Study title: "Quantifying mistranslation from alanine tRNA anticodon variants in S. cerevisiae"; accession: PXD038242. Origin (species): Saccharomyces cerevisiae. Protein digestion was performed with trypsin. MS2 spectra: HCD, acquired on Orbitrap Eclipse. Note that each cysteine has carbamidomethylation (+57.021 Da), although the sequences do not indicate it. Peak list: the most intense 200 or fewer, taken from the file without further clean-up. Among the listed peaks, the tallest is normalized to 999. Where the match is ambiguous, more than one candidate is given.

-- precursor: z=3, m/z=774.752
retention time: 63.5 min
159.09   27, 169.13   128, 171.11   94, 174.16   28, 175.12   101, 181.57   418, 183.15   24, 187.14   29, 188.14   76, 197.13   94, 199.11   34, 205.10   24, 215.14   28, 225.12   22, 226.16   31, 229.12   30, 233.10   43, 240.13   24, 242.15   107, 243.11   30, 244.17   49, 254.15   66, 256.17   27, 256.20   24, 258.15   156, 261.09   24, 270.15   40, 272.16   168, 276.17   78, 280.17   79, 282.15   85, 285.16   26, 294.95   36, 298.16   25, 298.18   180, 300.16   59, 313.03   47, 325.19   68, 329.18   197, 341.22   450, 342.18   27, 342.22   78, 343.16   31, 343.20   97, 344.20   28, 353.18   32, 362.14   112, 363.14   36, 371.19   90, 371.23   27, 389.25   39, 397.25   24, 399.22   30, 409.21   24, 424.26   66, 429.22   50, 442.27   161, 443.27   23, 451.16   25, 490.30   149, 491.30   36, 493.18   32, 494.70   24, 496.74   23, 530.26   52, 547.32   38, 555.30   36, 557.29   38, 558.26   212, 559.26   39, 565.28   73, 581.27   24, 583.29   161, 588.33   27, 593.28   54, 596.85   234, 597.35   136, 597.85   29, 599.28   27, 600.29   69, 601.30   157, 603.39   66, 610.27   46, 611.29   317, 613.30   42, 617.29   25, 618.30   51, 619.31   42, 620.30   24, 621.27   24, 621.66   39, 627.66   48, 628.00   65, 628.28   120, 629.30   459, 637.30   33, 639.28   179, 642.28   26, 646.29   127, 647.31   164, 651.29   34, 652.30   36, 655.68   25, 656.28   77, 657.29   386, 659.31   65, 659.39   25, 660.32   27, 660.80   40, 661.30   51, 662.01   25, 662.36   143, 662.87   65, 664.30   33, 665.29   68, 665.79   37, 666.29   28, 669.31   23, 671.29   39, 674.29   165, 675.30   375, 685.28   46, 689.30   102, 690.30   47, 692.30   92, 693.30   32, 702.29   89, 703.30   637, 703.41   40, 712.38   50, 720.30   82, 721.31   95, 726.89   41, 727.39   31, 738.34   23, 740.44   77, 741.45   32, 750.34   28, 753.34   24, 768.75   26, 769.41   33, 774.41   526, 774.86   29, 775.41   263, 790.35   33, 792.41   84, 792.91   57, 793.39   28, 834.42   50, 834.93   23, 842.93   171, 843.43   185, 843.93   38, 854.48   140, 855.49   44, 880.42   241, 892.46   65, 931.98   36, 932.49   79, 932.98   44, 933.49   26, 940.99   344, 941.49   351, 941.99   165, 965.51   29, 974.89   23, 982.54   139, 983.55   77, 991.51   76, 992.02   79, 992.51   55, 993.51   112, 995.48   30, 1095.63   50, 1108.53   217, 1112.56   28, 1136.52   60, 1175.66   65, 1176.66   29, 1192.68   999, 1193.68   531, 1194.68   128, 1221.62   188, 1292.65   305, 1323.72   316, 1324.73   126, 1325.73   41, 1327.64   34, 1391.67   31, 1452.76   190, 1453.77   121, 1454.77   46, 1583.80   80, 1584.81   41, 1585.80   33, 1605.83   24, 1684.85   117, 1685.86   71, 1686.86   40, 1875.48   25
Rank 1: VAK(ac)TPVTMEMPIQNHITITR
Estimated confidence: 0.99
Lower-ranked matches: none found
Mods: acetylation on K3; Molecular formula: C101H172N28O30S2; Theoretical neutral mass: 2321.2236 Da; Cleavages seen: 18 of 19; Organism: Saccharomyces cerevisiae; Precursor neutral mass: 2321.234 Da
Ions assigned:
1192.68	y10
1193.68	y10 isotope
341.22	b3
941.49	y16(2+) isotope
940.99	y16(2+)
1323.72	y11
596.85	y10(2+)
558.26	internal-PVTME
1452.76	y12
843.43	y14(2+) isotope
298.18	internal-TPV
842.93	y14(2+)
941.99	y16(2+) 2nd isotope
442.27	b4
490.30	y4
662.36	y11(2+)
854.48	y7
982.54	y8
597.35	y10(2+) isotope
1194.68	y10 2nd isotope
1324.73	y11 isotope
1453.77	y12 isotope
1684.85	y14
362.14	internal-TME
689.30	internal-PVTMEM
175.12	y1
343.20	internal-AK(ac)T
171.11	b2
792.41	y13(2+)
1583.80	y13
932.49	y16-NH3(2+)
992.02	y17(2+) isotope
280.17	internal-TPV-H2O
342.22	b3 isotope
276.17	y2
740.44	y6
983.55	y8 isotope
991.51	y17(2+)
1685.86	y14 isotope
325.19	internal-AK(ac)T-H2O
424.26	b4-H2O
603.39	y5
662.87	y11(2+) isotope
1175.66	y10-NH3
892.46	y15(2+)
792.91	y13(2+) isotope
992.51	y17(2+) 2nd isotope
1095.63	y9
429.22	internal-PVTM
834.42	y14-NH3(2+)
690.30	internal-PVTMEM isotope
1454.77	y12 2nd isotope
855.49	y7 isotope
932.98	y16-NH3(2+) isotope
726.89	y12(2+)
1584.81	y13 isotope
1325.73	y11 2nd isotope
1686.86	y14 2nd isotope
559.26	internal-PVTME isotope
389.25	y3
843.93	y14(2+) 2nd isotope
491.30	y4 isotope
363.14	internal-TME isotope
931.98	y16-H2O(2+)
1585.80	y13 2nd isotope
741.45	y6 isotope
493.18	internal-TMEM
727.39	y12(2+) isotope
399.22	internal-TPVT
965.51	y8-NH3
1176.66	y10-NH3 isotope
597.85	y10(2+) 2nd isotope
1112.56	b10-H2O
344.20	internal-AK(ac)T isotope
588.33	y10-NH3(2+)
342.18	internal-MPI
768.75	parent-H2O(3+)
834.93	y14-NH3(2+) isotope
443.27	b4 isotope